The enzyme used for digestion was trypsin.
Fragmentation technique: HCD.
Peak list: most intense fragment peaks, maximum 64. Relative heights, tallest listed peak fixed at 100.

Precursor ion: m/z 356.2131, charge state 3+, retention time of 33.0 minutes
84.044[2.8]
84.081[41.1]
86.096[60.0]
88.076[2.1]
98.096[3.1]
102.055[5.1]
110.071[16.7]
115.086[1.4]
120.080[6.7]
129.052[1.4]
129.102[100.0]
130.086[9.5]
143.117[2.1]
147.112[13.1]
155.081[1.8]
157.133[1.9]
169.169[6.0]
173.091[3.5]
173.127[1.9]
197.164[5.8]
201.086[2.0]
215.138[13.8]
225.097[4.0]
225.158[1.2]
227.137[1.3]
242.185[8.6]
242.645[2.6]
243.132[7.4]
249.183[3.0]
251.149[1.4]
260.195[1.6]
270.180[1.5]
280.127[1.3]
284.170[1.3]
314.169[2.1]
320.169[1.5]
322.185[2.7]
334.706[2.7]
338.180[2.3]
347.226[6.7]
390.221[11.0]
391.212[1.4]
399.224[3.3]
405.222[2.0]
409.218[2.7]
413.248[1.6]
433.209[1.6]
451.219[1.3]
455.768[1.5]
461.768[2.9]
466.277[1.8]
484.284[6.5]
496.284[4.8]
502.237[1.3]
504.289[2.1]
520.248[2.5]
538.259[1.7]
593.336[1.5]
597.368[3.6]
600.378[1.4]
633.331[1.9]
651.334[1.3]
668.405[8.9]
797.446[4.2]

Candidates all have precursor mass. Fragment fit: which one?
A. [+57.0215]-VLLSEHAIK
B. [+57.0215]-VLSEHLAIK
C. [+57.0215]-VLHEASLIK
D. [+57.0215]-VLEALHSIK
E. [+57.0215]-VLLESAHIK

Candidate D: [+57.0215]-VLEALHSIK.

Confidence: fairly high
Fragment ions:
* 147.112 = y1
* 260.195 = y2
* 347.226 = y3
* 484.284 = y4
* 242.645 = y4 2+
* 597.368 = y5
* 668.405 = y6
* 334.706 = y6 2+
* 797.446 = y7
* 455.768 = y8 2+
* 270.180 = b2
* 399.224 = b3
* 130.086 = y1-NH3
* 466.277 = y4-H2O
* 390.221 = y7-H2O 2+
* 129.102 = a1
* 242.185 = a2
* 173.091 = internal EA-CO
* 201.086 = internal EA
* 215.138 = internal LE-CO
* 225.097 = internal HS
* 243.132 = internal LE
* 251.149 = internal LH
* 314.169 = internal LEA
* 320.169 = internal LHS-H2O
* 322.185 = internal ALH
* 338.180 = internal LHS
* 409.218 = internal ALHS
* 84.044 = imm(E-H2O)
* 84.081 = imm(K-NH3)
* 86.096 = imm(L/I)
* 102.055 = imm(E)
* 110.071 = imm(H)